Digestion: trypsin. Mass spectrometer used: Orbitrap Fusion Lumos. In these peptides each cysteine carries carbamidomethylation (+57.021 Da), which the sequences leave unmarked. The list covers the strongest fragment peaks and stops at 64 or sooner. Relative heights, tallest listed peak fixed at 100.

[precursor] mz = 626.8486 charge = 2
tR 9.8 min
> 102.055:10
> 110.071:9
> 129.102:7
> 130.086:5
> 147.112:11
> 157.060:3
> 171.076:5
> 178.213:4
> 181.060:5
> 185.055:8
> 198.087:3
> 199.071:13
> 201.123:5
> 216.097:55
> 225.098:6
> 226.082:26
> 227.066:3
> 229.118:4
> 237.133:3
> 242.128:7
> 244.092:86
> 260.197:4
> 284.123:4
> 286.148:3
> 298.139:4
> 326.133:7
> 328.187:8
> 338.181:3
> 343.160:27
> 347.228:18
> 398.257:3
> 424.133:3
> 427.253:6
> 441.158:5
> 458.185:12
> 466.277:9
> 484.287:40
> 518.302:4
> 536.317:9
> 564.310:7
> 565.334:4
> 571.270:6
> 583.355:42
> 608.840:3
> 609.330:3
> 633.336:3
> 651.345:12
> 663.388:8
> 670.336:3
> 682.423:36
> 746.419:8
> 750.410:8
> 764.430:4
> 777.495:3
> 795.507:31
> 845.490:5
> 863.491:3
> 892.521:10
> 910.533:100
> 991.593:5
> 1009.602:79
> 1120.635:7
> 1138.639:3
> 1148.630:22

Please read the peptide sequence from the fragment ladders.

Converting the precursor at m/z 626.8486 (2+) to neutral mass gives 1251.683 Da.

Reading the y ions from the C-terminus, with water plus a proton (19.018) as the start:
y1 147.112: +128.094 = K
y2 260.197: +113.085 = L/I
y3 347.228: +87.031 = S
y4 484.287: +137.059 = H
y5 583.355: +99.068 = V
y6 682.423: +99.068 = V
y7 795.507: +113.084 = L/I
y8 910.533: +115.026 = D
y9 1009.602: +99.069 = V
y10 1138.639: +129.037 = E
From the last y ion up to MH+: 114.05 = N

b ladder, starting at 1.007 for a proton, read from the N-terminus:
b2 244.092: +243.085 = perhaps D + Q, or E + N, or G + W (order unknown)
b3 343.160: +99.068 = V
b4 458.185: +115.025 = D
b5 571.270: +113.085 = L/I
b6 670.336: +99.066 = V

The peptide in the match is NEVDLVVHSLK, at 1251.682 Da by calculation. Caveat: nothing in these steps tells L from I.

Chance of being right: 99%
Marked peaks: 102.06 [imm. E]; 110.07 [imm. H]; 129.10 [y1-H2O]; 130.09 [y1-NH3]; 147.11 [y1]; 201.12 [int SL]; 216.10 [a2]; 225.10 [int HS]; 226.08 [b2-H2O]; 227.07 [b2-NH3]; 229.12 [int EV]; 237.13 [int VH]; 244.09 [b2]; 260.20 [y2]; 326.13 [b3-NH3]; 328.19 [int VDL]; 338.18 [int HSL]; 343.16 [b3]; 347.23 [y3]; 398.26 [y7 2+]; 427.25 [int VDLV]; 441.16 [b4-NH3]; 458.19 [b4]; 466.28 [y4-H2O]; 484.29 [y4]; 571.27 [b5]; 583.36 [y5]; 670.34 [b6]; 682.42 [y6]; 777.50 [y7-H2O]; 795.51 [y7]; 892.52 [y8-H2O]; 910.53 [y8]; 991.59 [y9-H2O]; 1009.60 [y9]; 1120.64 [y10-H2O]; 1138.64 [y10]